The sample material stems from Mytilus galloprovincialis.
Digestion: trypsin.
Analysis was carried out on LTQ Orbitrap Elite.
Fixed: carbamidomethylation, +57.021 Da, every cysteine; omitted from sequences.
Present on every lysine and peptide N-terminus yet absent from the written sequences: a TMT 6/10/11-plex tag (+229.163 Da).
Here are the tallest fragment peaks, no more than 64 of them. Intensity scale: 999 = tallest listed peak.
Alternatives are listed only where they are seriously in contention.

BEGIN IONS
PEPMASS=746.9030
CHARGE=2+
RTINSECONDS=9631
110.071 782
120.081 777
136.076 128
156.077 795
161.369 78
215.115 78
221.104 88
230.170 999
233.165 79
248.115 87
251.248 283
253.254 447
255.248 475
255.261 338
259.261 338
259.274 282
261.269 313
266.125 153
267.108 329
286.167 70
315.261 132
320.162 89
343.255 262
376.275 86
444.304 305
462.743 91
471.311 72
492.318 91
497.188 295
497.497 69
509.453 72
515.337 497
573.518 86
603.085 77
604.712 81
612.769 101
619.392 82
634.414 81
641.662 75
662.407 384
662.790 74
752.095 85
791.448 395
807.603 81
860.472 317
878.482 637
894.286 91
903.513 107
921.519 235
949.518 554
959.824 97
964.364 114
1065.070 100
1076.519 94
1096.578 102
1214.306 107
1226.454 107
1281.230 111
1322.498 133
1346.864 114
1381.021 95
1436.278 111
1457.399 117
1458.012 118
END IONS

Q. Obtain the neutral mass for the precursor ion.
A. 1491.791 Da = 2 × (m/z − 1.00728).

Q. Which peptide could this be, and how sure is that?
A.
1. ITAFESAFLQH - very strong, 99%

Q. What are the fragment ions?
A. 110.07 -> immonium H, 120.08 -> immonium F, 156.08 -> y1, 230.17 -> intact tag, 266.13 -> y2-H2O, 267.11 -> y2-NH3, 315.26 -> a1, 320.16 -> internal TAF, 343.26 -> b1, 444.30 -> b2, 515.34 -> b3, 634.41 -> a4, 662.41 -> b4, 791.45 -> b5, 860.47 -> b6-H2O, 878.48 -> b6, 921.52 -> a7, 949.52 -> b7, 1096.58 -> b8

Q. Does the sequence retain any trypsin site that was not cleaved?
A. Zero.

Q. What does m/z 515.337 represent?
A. The peak at m/z 515.337 comes from b3, that is, the first 3 residues (ITA), charge 1+.

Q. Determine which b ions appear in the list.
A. b1, b2, b3, b4, b5, b6, b7 and b8.

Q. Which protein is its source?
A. ATP synthase subunit alpha (MGAL_10B056553, A0A8B6CRC1), residues 502 to 512.